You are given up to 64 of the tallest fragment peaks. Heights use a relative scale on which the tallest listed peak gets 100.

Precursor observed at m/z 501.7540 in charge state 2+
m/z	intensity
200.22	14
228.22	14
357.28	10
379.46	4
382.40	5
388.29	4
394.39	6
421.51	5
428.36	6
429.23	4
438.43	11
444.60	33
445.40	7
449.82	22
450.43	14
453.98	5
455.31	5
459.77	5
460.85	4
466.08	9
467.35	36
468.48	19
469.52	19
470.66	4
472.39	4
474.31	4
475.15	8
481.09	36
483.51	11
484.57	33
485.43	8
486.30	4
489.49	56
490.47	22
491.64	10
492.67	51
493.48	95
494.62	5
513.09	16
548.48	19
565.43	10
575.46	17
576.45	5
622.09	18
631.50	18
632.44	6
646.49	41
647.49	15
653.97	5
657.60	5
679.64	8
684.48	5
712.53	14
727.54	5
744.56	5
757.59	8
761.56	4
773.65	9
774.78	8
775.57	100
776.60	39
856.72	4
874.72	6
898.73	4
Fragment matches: y4 438.43, y5 575.46, y6 646.49, y7 775.57, b2 228.22, b3 357.28, b4 428.36, b5 565.43, b6 712.53, b5-NH3 548.48, a2 200.22, a6 684.48, precursor-H2O++ 492.67, y5 isotope 576.45, y6 isotope 647.49, y7 isotope 776.60
Proposed peptide: NLEAHFSGK
Estimated confidence: 99%
Lower-ranked matches: n/a
Monoisotopic mass: 1001.4930 Da; Intensity explained: 37%; Residues whose order the peaks leave open: N1-L2, S7-K9

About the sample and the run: Organism: Selaginella moellendorffii. The sample: run type: fraction series; material: green tissue; extract: native protein extract, size exclusion chromatography; fraction: SEC fraction 23. Digestion protease: trypsin. The mass spectrometer was Orbitrap Fusion Lumos. Fragment m/z values are accurate only to about 0.5.